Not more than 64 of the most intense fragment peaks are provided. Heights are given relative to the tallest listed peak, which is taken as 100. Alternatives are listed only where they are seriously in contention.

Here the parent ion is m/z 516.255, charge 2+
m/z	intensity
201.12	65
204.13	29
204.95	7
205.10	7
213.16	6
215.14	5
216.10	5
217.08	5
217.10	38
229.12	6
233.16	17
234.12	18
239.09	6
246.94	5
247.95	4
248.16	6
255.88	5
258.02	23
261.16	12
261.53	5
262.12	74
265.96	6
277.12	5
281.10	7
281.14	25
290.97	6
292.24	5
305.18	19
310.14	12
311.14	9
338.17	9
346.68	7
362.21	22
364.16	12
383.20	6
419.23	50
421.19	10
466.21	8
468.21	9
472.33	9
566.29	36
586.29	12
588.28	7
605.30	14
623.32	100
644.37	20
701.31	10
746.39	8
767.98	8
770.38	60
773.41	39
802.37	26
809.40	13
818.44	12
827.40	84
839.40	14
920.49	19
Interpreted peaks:
y2 +GK: 204.13
y3 +T: 305.18
y4 +G: 362.21
y5 +G: 419.23
y6 +F: 566.29
y7 +G: 623.32
y8 +F: 770.38
y9 +G: 827.40
b1 +(+57.02)-F: 205.10
b2 +G: 262.12
b4 +FG: 466.21
y7-H2O: 605.30
y9-H2O: 809.40
a2: 234.12
int(GGT): 216.10
Assignment: (+57.02)-FGFGFGGTGK (confidence 0.90)
PTMs: carbamidomethylation on the N-terminus | Formula: C49H66N12O13 | Explained intensity: 51% | Bonds covered: 8 of 9 | Organism: Homo sapiens

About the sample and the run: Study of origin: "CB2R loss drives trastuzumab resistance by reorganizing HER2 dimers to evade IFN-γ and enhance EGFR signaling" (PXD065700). Taxon: Homo sapiens. Cleavage enzyme: trypsin. The measurements used Q Exactive as the mass spectrometer and HCD for fragmentation.